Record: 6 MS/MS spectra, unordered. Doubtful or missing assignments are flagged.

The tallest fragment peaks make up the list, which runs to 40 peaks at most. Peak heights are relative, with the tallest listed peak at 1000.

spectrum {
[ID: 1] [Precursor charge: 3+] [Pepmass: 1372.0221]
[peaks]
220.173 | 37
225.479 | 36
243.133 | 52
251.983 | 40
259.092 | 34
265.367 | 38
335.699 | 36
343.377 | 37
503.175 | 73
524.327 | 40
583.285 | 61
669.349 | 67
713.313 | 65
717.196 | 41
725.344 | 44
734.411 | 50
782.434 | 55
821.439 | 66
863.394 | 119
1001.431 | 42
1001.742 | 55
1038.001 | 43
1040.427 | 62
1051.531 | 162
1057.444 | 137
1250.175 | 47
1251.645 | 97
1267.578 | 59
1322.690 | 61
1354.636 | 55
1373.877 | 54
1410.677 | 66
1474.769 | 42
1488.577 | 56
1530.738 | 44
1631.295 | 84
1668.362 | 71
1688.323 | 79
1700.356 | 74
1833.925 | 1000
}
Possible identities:
#1 DTGNDPITNEPLSIEEIVEIVPSAQQASLTESTNSATLK picked at isotope +2: 0.90
Modified residues: none | Formula: C174H287N45O69 | Backbone bonds with an ion: 10 of 38 | From protein: Pre-mRNA-processing factor 19 (PRP19, P32523) | Taxon: Saccharomyces cerevisiae | Measured neutral mass: 4113.044 Da (M+2 peak)
Peak identities:
m/z 1833.925: y18
m/z 1051.531: y10
m/z 1057.444: b10
m/z 1251.645: y12
m/z 1700.356: y32(2+)
m/z 503.175: b5
m/z 669.349: PLSIEE internal
m/z 821.439: y8
m/z 713.313: b7
m/z 1040.427: b10-17
m/z 583.285: PSAQQA internal
m/z 1322.690: y13
m/z 1267.578: b12
m/z 243.133: IE internal
m/z 734.411: y7
m/z 259.092: EE internal

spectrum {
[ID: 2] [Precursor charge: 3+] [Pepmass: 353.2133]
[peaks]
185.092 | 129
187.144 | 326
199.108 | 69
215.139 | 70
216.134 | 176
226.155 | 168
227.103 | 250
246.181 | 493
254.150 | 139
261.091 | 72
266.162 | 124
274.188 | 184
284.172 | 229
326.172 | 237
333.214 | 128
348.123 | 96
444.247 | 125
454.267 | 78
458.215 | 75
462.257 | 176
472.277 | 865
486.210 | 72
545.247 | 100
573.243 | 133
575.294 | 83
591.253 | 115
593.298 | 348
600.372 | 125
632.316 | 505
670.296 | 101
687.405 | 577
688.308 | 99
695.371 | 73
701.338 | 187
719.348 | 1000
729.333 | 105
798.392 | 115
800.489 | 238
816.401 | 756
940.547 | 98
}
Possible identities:
#1 VGTLSKPEVK: 0.99
Modified residues: none | Formula: C47H84N12O15 | Backbone bonds with an ion: 5 of 9 | From protein: Pyruvate decarboxylase isozyme 1 (PDC1, P06169) | Taxon: Saccharomyces cerevisiae | Measured neutral mass: 1056.618 Da
Peak identities:
m/z 472.277: y4
m/z 687.405: y6
m/z 246.181: y2
m/z 800.489: y7
m/z 326.172: PEV internal
m/z 600.372: y5
m/z 940.547: y9-18
m/z 454.267: y4-18

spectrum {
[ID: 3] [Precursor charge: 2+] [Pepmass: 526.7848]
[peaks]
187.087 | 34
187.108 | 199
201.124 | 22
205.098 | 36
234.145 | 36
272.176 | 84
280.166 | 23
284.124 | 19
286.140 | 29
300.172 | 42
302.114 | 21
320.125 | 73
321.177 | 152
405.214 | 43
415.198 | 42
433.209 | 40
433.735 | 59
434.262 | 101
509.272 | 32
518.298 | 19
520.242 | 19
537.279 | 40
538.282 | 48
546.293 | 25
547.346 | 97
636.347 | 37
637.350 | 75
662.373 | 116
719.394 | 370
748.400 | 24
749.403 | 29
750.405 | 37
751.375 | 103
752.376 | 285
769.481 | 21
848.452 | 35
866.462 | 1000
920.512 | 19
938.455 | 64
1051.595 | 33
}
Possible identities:
#1 SVFGDILSSK: 0.99
Modified residues: none | Formula: C47H77N11O16 | Backbone bonds with an ion: 7 of 9 | From protein: Polyadenylate-binding protein, cytoplasmic and nuclear (PAB1, P04147) | Taxon: Saccharomyces cerevisiae | Measured neutral mass: 1051.555 Da
Peak identities:
m/z 866.462: y8
m/z 719.394: y7
m/z 187.108: b2
m/z 321.177: y3
m/z 662.373: y6
m/z 434.262: y4
m/z 547.346: y5
m/z 320.125: FGD internal
m/z 433.735: y8(2+)
m/z 433.209: FGDI internal
m/z 234.145: y2
m/z 205.098: FG internal
m/z 848.452: y8-18
m/z 286.140: GDI internal
m/z 201.124: LS internal

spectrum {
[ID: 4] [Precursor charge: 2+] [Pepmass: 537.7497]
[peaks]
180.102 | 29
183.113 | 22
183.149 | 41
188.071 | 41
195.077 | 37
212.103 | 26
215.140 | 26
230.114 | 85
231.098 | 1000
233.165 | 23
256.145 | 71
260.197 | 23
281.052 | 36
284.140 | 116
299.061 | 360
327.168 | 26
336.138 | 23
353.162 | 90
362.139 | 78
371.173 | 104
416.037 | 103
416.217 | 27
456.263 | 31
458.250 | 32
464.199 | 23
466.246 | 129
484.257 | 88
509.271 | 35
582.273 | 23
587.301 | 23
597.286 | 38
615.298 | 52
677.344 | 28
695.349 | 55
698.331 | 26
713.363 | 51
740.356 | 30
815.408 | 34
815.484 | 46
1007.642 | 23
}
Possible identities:
#1 TQPWSIMPD: 0.95
Modified residues: none | Formula: C48H71N11O15S | Backbone bonds with an ion: 4 of 8 | Measured neutral mass: 1073.485 Da
Peak identities:
m/z 231.098: y2
m/z 284.140: PW internal
m/z 371.173: PWS internal
m/z 353.162: PWS-18 internal
m/z 484.257: PWSI internal
m/z 230.114: b2
m/z 362.139: y3
m/z 256.145: PW-28 internal
m/z 695.349: b6-18
m/z 615.298: PWSIM internal
m/z 713.363: b6
m/z 212.103: b2-18
m/z 327.168: b3
m/z 582.273: b5-18

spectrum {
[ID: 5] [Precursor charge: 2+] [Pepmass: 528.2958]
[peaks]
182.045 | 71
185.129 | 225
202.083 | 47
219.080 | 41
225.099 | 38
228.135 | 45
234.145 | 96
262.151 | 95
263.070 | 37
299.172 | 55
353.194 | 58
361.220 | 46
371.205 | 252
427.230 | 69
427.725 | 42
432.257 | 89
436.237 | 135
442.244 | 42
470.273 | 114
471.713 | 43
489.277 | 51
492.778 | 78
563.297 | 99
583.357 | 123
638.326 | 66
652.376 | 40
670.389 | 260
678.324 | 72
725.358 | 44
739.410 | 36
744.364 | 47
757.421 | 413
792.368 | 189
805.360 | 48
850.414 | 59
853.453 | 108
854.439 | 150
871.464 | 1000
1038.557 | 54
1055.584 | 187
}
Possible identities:
#1 ALNSSLVHSK: 0.99
Modified residues: none | Formula: C45H78N14O15 | Backbone bonds with an ion: 8 of 9 | From protein: Methionine--tRNA ligase, cytoplasmic (MES1, P00958) | Taxon: Saccharomyces cerevisiae | Measured neutral mass: 1054.577 Da
Peak identities:
m/z 871.464: y8
m/z 757.421: y7
m/z 670.389: y6
m/z 371.205: y3
m/z 185.129: b2
m/z 1055.584: precursor
m/z 854.439: y8-17
m/z 436.237: y8(2+)
m/z 583.357: y5
m/z 470.273: y4
m/z 853.453: y8-18
m/z 234.145: y2
m/z 492.778: y9(2+)
m/z 427.230: y8-18(2+)
m/z 353.194: y3-18
m/z 299.172: b3
m/z 202.083: NS internal
m/z 228.135: LN internal
m/z 427.725: y8-17(2+)
m/z 652.376: y6-18
m/z 225.099: HS internal
m/z 739.410: y7-18

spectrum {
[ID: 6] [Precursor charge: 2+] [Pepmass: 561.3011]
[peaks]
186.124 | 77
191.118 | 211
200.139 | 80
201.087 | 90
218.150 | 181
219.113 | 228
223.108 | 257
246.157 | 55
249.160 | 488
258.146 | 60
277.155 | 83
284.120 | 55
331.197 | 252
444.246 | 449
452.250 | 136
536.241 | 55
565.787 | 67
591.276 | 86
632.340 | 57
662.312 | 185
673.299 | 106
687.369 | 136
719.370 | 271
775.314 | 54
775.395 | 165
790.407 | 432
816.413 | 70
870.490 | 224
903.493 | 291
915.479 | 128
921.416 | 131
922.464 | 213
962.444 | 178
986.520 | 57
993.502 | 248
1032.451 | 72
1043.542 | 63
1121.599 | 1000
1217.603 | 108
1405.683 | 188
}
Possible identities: unidentified
Measured neutral mass: 1120.588 Da

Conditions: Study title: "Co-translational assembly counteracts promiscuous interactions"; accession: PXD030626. Source organism: Saccharomyces cerevisiae. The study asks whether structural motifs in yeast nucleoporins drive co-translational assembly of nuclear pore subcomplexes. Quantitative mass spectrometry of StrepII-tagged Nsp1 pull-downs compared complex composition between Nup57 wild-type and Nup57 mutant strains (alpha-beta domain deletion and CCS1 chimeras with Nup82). Proteolysis: trypsin. The experiment used Orbitrap Fusion Lumos as its mass spectrometer. Charge deconvolution was applied to those fragments whose charge was readable.